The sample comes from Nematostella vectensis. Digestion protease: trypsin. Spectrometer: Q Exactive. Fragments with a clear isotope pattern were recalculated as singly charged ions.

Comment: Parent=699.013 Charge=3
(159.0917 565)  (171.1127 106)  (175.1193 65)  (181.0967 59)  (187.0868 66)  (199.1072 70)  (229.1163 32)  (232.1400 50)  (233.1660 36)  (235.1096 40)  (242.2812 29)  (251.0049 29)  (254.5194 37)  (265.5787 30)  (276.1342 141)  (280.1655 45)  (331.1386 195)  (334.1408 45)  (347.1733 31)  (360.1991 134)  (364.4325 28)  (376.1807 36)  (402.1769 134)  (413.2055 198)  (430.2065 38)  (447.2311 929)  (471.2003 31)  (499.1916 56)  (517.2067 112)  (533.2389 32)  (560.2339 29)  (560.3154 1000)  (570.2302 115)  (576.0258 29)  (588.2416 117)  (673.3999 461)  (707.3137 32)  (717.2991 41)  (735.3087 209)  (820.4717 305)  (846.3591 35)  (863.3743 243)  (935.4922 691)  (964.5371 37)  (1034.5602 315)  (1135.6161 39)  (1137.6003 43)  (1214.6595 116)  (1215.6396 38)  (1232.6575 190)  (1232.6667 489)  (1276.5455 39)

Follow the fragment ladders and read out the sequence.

With a charge of 3+, the precursor at m/z 699.013 amounts to 2094.017 Da as a neutral molecule.

Here is the y series, read from the C-terminus and starting from water plus a proton (19.018):
y1 175.1193: +156.1015 = R
y2 232.1400: +57.0207 = G
y3 360.1991: +128.0591 = Q
y4 447.2311: +87.0320 = S
y5 560.3154: +113.0843 = L/I
y6 673.3999: +113.0845 = L/I
y7 820.4717: +147.0718 = F
y8 935.4922: +115.0205 = D
y9 1034.5602: +99.0680 = V
y10 1135.6161: +101.0559 = T
y11 1232.6667: +97.0506 = P
From the final y ion to the whole peptide (MH+): 862.36 = a gap (residues unknown)

b ladder, starting at 1.007 for a proton, read from the N-terminus:
b(n) 331.1386: +330.1313 = a gap (residues unknown)
b(n) 402.1769: +71.0383 = A
b(n) 517.2067: +115.0298 = D
b(n) 588.2416: +71.0349 = A
b(n) 735.3087: +147.0671 = F
b(n) 863.3743: +128.0656 = Q

Together the steps give [gap 330.1313]ADAFQPTVDFLLSQGR, with each open stretch written as its mass. Mass does not tell L from I, so L stands for either.

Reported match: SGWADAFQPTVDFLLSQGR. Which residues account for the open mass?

SGW weighs 330.133, for the gap of 330.1313.
Whole peptide: calculated 2094.017 Da, measured 2094.017.

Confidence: secure, 99%
Peaks accounted for:
imm(W)	159.0917
internal-PT-CO	171.1127
y1	175.1193
internal-PT-H2O	181.0967
internal-PT	199.1072
y2	232.1400
internal-FQ	276.1342
b3	331.1386
internal-DAF	334.1408
internal-AFQ	347.1733
y3	360.1991
b4	402.1769
internal-PTVD	413.2055
y4-NH3	430.2065
y4	447.2311
b5-H2O	499.1916
b5	517.2067
y5	560.3154
b6-H2O	570.2302
b6	588.2416
y6	673.3999
a7	707.3137
b7-H2O	717.2991
b7	735.3087
y7	820.4717
b8	863.3743
y8	935.4922
y9	1034.5602
y10	1135.6161
y11-H2O	1214.6595
y11-NH3	1215.6396
y11	1232.6667